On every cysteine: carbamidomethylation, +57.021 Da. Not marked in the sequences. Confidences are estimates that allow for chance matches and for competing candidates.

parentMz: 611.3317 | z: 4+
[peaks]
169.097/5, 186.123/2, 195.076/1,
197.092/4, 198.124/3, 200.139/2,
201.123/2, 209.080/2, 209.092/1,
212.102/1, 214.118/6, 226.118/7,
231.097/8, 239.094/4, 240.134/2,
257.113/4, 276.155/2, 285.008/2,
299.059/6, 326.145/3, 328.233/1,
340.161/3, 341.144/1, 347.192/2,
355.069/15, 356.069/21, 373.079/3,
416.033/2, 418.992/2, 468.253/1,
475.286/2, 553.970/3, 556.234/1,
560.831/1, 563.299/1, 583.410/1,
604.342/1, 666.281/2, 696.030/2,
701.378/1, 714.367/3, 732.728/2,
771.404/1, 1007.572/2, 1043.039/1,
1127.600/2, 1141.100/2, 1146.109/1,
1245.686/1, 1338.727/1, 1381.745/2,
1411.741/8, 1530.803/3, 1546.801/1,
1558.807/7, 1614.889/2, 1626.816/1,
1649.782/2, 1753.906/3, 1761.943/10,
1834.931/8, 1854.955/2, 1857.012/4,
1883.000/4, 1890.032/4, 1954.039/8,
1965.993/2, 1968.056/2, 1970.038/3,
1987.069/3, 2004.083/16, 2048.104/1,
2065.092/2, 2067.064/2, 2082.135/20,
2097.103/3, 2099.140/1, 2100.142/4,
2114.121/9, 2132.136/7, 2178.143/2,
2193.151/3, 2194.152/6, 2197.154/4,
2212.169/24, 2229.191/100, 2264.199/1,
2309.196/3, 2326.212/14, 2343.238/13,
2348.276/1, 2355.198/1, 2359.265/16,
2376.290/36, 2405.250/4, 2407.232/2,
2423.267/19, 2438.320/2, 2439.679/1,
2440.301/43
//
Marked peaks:
y19: 2229.191
y19-NH3: 2212.169
y17: 2004.083
y20-NH3: 2326.212
y20: 2343.238
y15: 1761.943
y18-H2O: 2114.121
y18: 2132.136
b2: 214.118
b2-NH3: 197.092
y16: 1890.032
int NPQ: 340.161
y17-NH3: 1987.069
y4: 475.286
y2: 276.155
y3: 347.192
a2: 186.123
int PQNK: 468.253
int KKA: 328.233
Ranked matches:
#1 VNPQNKAARLQISMCQKKAKE | probable
Chemical formula: C102H180N34O31S2
Precursor mass error: -0.7 ppm
Source protein: Peptidyl-prolyl cis-trans isomerase FKBP5 (FKBP5, Q13451)
Location: 380-400
Protein's organism: Homo sapiens
Precursor neutral mass: 2441.298 Da
Order not fixed by the main ion series: A7-K17, K20-E21

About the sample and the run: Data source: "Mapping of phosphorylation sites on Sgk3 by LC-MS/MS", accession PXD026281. Origin (species): Homo sapiens. Recorded for this sample: strain: HEK 293T cells (expression host); material: purified recombinant Sgk3 protein; extract: GluC digest. The enzyme used for digestion was Glu-C. The instrument in this experiment was Q Exactive. The software merged each recognised isotope cluster into one peak at charge 1.